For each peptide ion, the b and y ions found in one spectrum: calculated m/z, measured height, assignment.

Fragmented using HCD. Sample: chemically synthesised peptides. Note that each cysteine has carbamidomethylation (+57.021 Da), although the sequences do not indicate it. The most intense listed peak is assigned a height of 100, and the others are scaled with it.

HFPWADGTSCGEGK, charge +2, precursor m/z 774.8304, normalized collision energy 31
[
147.11:4 (y1)
204.13:9 (y2)
285.13:100 (b2)
333.18:2 (y3)
390.20:4 (y4)
550.23:7 (y5)
584.24:1 (y11++)
632.77:10 (y12++)
637.26:11 (y6)
706.30:6 (y13++)
738.31:3 (y7)
754.33:1 (b6)
795.33:23 (y8)
811.35:2 (b7)
910.36:12 (y9)
981.39:20 (y10)
1159.46:1 (b10)
1167.47:12 (y11)
1264.53:98 (y12)
1345.53:2 (b12)
1411.59:5 (y13)
]

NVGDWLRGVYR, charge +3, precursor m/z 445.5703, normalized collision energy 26
[
136.07:1 (immonium Y)
175.12:1 (y1)
214.12:5 (b2)
325.69:2 (y5++)
338.18:1 (y2)
382.23:4 (y6++)
475.27:9 (y7++)
494.27:1 (y4)
532.79:3 (y8++)
561.30:100 (y9++)
610.83:7 (y10++)
]

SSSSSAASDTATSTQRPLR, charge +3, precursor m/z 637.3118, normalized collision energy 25
[
175.07:27 (b2)
175.12:1 (y1)
262.10:4 (b3)
349.14:3 (b4)
436.17:1 (b5)
479.78:1 (y8++)
507.20:4 (b6)
565.82:12 (y10++)
578.24:2 (b7)
623.33:15 (y11++)
666.85:62 (y12++)
702.37:100 (y13++)
737.88:81 (y14++)
781.40:86 (y15++)
824.92:67 (y16++)
868.43:98 (y17++)
911.95:5 (y18++)
]